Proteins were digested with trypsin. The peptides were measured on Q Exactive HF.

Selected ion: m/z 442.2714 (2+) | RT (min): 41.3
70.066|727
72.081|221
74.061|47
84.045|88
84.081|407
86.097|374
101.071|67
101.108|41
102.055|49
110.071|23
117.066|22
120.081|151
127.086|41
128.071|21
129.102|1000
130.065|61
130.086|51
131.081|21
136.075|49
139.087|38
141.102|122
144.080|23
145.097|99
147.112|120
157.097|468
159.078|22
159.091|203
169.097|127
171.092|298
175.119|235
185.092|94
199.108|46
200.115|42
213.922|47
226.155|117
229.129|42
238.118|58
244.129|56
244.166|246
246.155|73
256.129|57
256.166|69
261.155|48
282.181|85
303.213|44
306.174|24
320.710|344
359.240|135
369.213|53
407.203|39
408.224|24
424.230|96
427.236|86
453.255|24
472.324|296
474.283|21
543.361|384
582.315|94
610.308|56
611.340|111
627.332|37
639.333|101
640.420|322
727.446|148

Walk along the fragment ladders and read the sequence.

The precursor at m/z 442.2714 with charge 2+ has a neutral mass of 882.528 Da.

y ions: C-terminus first, starting mass water plus a proton (19.018):
y1 175.119: +156.101 = R
y2 246.155: +71.036 = A
y3 359.240: +113.085 = L/I
y4 472.324: +113.084 = L/I
y5 543.361: +71.037 = A
y6 640.420: +97.059 = P
y7 727.446: +87.026 = S
Step from the final y ion to the whole peptide (MH+): 156.09 = a mass that would fit R, or G + V

The b series is read from the N-terminus and starts from a proton (1.007):
b ion 157.097: +156.090 = a mass that would fit R, or G + V
b ion 244.129: +87.032 = S

These singly charged ions give only part of the sequence: <gap 156.090>SPALLAR. L = Leu or Ile.

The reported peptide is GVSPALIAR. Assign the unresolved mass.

The gap of 156.090 is GV, calculated 156.090.
Peptide mass: 882.529 Da (calculated).

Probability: 0.99
Matched peaks: 70.066 imm. P, 72.081 imm. V, 86.097 imm. L/I, 129.102 a2, 139.087 b2-H2O, 141.102 int(PA-CO), 157.097 b2, 169.097 int(PA), 175.119 y1, 185.092 int(SP), 229.129 y2-NH3, 238.118 int(SPA-H2O), 244.129 b3, 246.155 y2, 256.129 int(SPA), 282.181 int(PAL), 320.710 y6^2, 359.240 y3, 369.213 int(SPAL), 472.324 y4, 543.361 y5, 640.420 y6, 727.446 y7